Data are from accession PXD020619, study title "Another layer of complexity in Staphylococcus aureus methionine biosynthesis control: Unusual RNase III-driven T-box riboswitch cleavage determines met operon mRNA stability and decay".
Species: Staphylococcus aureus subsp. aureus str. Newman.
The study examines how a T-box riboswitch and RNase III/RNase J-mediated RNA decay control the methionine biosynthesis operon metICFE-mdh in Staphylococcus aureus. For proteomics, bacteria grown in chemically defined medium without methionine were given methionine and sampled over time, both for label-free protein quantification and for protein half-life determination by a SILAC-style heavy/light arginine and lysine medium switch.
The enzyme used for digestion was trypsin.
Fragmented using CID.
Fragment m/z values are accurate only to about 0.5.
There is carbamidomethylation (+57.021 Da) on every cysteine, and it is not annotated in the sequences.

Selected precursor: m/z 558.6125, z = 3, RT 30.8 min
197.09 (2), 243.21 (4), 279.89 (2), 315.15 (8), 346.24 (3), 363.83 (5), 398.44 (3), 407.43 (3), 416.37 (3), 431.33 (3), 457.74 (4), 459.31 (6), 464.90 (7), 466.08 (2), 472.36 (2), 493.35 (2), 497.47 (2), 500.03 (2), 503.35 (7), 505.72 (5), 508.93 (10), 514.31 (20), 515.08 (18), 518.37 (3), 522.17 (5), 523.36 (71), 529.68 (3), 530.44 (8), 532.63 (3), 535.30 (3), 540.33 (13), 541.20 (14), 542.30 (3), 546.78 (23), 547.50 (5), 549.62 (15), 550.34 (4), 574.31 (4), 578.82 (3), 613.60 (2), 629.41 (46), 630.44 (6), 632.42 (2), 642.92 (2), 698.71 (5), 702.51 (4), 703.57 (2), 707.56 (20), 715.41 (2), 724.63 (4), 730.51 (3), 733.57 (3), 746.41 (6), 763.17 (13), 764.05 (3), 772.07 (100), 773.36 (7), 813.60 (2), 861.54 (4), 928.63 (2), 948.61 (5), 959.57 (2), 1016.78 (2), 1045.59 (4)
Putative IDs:
* AHHIVAPSDNNKEEL, 99%
Modifications: none; Chemical formula: C71H112N22O25; Calculated mass: 1672.8169 Da; Precursor mass error: -0.7 ppm; Share of listed intensity explained: 65%; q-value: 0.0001; Protein: Thymidine kinase (tdk, P65230); Species: Staphylococcus aureus; Observed mass: 1672.816 Da; Order taken from the database: A1-H2, V5-A6
Peaks accounted for:
518.37 → y4
632.42 → y5
746.41 → y6
861.54 → y7
948.61 → y8
1045.59 → y9
523.36 → y9^2
733.57 → y13^2
346.24 → b3
459.31 → b4
629.41 → b6
363.83 → b7^2
813.60 → b8
407.43 → b8^2
928.63 → b9
464.90 → b9^2
578.82 → b11^2
642.92 → b12^2
707.56 → b13^2
772.07 → b14^2
514.31 → y9-H2O^2
540.33 → b5-H2O
763.17 → b14-H2O^2
530.44 → a5
630.44 → b6 M+1